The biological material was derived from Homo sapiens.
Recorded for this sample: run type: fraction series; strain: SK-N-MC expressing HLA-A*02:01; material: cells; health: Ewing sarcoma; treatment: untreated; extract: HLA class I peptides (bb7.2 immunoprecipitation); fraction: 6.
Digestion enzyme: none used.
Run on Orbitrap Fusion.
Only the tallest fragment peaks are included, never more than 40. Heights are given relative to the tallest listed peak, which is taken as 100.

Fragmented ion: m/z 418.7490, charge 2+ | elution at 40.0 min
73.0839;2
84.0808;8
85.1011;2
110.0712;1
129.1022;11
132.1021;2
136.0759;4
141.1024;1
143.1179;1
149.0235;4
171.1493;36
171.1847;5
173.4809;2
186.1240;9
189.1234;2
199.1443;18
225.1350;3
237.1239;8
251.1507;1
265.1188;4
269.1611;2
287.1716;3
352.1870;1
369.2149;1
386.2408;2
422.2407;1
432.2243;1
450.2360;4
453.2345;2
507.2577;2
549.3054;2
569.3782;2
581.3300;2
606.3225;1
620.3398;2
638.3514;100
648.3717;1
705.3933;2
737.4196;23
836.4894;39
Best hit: VVGKTYGL
Estimated confidence: 0.99
Close rivals: none in contention
Modifications: none | Chemical formula: C39H65N9O11 | Calculated monoisotopic mass: 835.4804 Da | Mass error: +3.7 ppm | Bond coverage: 7 of 7 | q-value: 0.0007 | Protein: Serine-threonine kinase receptor-associated protein (STRAP, Q9Y3F4) | Protein positions: 295-302 | Protein's organism: Homo sapiens | Neutral mass: 835.483 Da | Stretches of unproven order: none
Assignments: 84.0808 = immonium K-17, 132.1021 = y1, 136.0759 = immonium Y, 171.1493 = a2, 186.1240 = int. GK, 189.1234 = y2, 199.1443 = b2, 237.1239 = int. TY-28, 265.1188 = int. TY, 269.1611 = int. GKT-18, 287.1716 = int. GKT, 352.1870 = y3, 369.2149 = y7^2, 386.2408 = int. VGKT, 450.2360 = int. GKTY, 453.2345 = y4, 581.3300 = y5, 620.3398 = y6-18, 638.3514 = y6, 648.3717 = b6, 705.3933 = b7, 737.4196 = y7, 836.4894 = precursor